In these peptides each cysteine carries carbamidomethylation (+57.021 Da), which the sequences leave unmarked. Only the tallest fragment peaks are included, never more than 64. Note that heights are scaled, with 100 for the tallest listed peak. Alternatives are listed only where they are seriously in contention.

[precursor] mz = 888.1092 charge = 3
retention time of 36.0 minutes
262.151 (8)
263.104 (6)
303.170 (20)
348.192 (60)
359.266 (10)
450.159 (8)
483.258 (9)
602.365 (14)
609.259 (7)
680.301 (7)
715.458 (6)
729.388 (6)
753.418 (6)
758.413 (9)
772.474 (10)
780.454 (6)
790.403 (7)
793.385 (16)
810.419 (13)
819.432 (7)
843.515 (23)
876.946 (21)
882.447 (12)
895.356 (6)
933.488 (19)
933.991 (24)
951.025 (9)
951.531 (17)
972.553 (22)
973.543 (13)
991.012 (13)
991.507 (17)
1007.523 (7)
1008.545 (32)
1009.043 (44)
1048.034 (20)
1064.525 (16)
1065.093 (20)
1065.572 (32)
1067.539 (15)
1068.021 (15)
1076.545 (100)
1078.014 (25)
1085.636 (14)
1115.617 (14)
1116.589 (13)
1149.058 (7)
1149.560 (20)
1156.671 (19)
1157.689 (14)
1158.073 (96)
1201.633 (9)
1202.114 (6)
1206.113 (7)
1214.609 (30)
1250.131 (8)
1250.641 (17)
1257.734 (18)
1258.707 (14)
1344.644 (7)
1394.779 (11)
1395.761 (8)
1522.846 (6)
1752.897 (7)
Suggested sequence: YALYGNDIDDQHTALEAGLGWIVK, 99%
Modified residues: none
Bond coverage: 20 of 23
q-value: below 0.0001
Protein match: Aminomethyltransferase (gcvT, Q1D7X4)
Residues: 237-260
Order taken from the database: G20-W21, I22-K24
Labelled peaks: 348.192 (b3), 359.266 (y3), 602.365 (y5), 715.458 (y6), 753.418 (y14-17^2+), 772.474 (y7), 810.419 (y15-18^2+), 819.432 (y15^2+), 843.515 (y8), 876.946 (y16^2+), 882.447 (parent-17^3+), 933.488 (y17^2+), 933.991 (y17^2+ isotope), 972.553 (y9), 991.012 (y18^2+), 991.507 (y18^2+ isotope), 1048.034 (y19^2+), 1067.539 (y20-18^2+), 1068.021 (y20-17^2+), 1076.545 (y20^2+), 1085.636 (y10), 1149.058 (y21-18^2+), 1149.560 (y21-17^2+), 1156.671 (y11), 1158.073 (y21^2+), 1206.113 (y22-17^2+), 1214.609 (y22^2+), 1250.131 (y23^2+), 1250.641 (y23^2+ isotope), 1257.734 (y12), 1394.779 (y13), 1522.846 (y14), 1752.897 (y16)

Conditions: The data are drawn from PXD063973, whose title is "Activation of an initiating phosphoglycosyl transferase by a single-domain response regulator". The sample was sourced from Myxococcus xanthus DK 1622. Sample conditions: strain: DK1622 background; material: cells. Peptides were produced with trypsin as the protease. Setup: Orbitrap Exploris 480, HCD.